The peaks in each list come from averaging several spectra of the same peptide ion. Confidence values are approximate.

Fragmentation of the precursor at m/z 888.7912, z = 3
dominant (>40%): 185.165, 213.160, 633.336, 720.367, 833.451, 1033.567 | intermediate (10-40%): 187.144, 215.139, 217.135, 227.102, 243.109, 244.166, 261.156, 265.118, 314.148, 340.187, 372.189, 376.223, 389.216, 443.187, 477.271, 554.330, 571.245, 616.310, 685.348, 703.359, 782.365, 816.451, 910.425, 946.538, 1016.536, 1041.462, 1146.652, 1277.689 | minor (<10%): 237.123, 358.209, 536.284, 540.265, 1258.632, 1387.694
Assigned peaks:
261.156  y2 +NK
389.216  y3 +Q
536.284  y4 +F
633.336  y5 +P
720.367  y6 +S
833.451  y7 +L
946.538  y8 +L
1033.567  y9 +S
1146.652  y10 +I
1277.689  y11 +M
213.160  b2 +VL
376.223  b3 +Y
477.271  b4 +T
816.451  b7 +PEI
1016.536  b9 +AE
372.189  y3-NH3
616.310  y5-NH3
358.209  b3-H2O
185.165  a2
227.102  int. PE
237.123  int. YT-CO
243.109  int. QN
265.118  int. YT
340.187  int. PEI
540.265  int. PEIAE
Candidate: VLYTPEIAEN[Deamidated]QQMISLLSPFQNK
How sure: 98%
Monoisotopic mass: 2663.3517 Da; Explained intensity: 80%; Cleavages seen: 15 of 22; Protein's organism: Escherichia coli; Stretches of unproven order: V1-L2, P5-I7, A8-E9, N10-Q12, N22-K23

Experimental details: Taxonomy: Escherichia coli. Fragmentation was done with HCD.